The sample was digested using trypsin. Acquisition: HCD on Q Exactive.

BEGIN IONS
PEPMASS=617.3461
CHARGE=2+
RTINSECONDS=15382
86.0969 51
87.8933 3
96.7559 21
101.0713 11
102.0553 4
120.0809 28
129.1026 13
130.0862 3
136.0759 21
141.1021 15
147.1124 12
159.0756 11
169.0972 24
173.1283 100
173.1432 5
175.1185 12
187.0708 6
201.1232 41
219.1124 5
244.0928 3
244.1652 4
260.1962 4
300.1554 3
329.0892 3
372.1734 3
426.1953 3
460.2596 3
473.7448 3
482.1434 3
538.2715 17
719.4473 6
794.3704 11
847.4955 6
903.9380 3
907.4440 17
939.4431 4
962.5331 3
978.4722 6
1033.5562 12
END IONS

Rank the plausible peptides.
SIADQAFQILK (high)

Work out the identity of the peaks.
| m/z | ion |
|---|---|
| 86.0969 | imm(L/I) |
| 101.0713 | imm(Q) |
| 120.0809 | imm(F) |
| 129.1026 | y1-H2O |
| 130.0862 | y1-NH3 |
| 147.1124 | y1 |
| 159.0756 | int AD-CO |
| 173.1283 | a2 |
| 187.0708 | int AD |
| 201.1232 | b2 |
| 219.1124 | int AF |
| 244.0928 | int DQ |
| 244.1652 | a3 |
| 260.1962 | y2 |
| 300.1554 | int IAD |
| 719.4473 | y6 |
| 847.4955 | y7 |
| 962.5331 | y8 |
| 1033.5562 | y9 |

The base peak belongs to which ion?
The m/z 173.1283 peak is a2, meaning the first 2 residues (SI), charge 1+, minus CO.